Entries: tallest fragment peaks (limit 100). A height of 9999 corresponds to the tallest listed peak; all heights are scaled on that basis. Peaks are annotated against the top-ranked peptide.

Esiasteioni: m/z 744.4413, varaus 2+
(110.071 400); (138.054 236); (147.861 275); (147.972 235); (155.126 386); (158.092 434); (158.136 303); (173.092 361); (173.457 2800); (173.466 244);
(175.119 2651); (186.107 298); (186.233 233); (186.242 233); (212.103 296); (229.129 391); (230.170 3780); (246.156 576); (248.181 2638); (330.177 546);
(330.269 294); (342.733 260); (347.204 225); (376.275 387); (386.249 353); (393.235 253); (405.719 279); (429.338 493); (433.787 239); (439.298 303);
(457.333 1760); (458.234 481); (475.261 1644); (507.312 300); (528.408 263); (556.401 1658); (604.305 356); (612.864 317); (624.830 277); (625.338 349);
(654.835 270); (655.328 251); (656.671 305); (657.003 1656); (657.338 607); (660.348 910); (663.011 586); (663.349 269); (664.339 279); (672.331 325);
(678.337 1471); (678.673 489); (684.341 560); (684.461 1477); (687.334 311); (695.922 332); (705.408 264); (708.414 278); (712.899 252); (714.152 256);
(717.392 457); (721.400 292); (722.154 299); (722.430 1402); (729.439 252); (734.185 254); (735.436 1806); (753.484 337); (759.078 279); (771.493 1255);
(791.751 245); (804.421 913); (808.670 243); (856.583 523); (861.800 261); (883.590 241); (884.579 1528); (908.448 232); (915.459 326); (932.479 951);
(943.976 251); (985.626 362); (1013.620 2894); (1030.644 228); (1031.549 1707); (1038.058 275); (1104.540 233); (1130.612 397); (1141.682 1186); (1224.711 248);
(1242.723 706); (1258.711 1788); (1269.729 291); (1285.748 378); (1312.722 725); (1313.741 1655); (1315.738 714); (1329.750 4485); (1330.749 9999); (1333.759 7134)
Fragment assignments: 175.119 -> y1 +R | 246.156 -> y2 +A | 347.204 -> y3 +T | 475.261 -> y4 +Q | 604.305 -> y5 +E | 717.392 -> y6 +L | 804.421 -> y7 +S | 932.479 -> y8 +Q | 1031.549 -> y9 +V | 1130.612 -> y10 +V | 457.333 -> b2 +K[+229.1629]V | 556.401 -> b3 +V | 684.461 -> b4 +Q | 771.493 -> b5 +S | 386.249 -> b5^2 | 884.579 -> b6 +L | 1013.620 -> b7 +E | 507.312 -> b7^2 | 1141.682 -> b8 +Q | 1242.723 -> b9 +T | 158.092 -> y1-NH3 | 229.129 -> y2-NH3 | 330.177 -> y3-NH3 | 458.234 -> y4-NH3 | 915.459 -> y8-NH3 | 753.484 -> b5-H2O | 433.787 -> b6-H2O^2 | 1224.711 -> b9-H2O | 612.864 -> b9-H2O^2 | 330.269 -> a1 | 429.338 -> a2 | 528.408 -> a3 | 856.583 -> a6 | 985.626 -> a7 | 735.436 -> precursor-H2O^2 | 230.170 -> tag ion
Top candidate: K[+229.1629]VVQSLEQTAR
Assignment confidence: 0.70
Could also be: [+229.1629]-KVVQSLEQTAR (0.30)
The peaks do not settle the modification site.
Observed mass: 1486.868 Da

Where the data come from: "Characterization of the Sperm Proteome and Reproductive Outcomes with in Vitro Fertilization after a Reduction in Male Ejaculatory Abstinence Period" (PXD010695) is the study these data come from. Sample species: Homo sapiens. Sample details: material: sperm from semen; clinical group: normal. Enzyme used for proteolysis: trypsin. The measurements used Orbitrap Fusion as the mass spectrometer and HCD for fragmentation.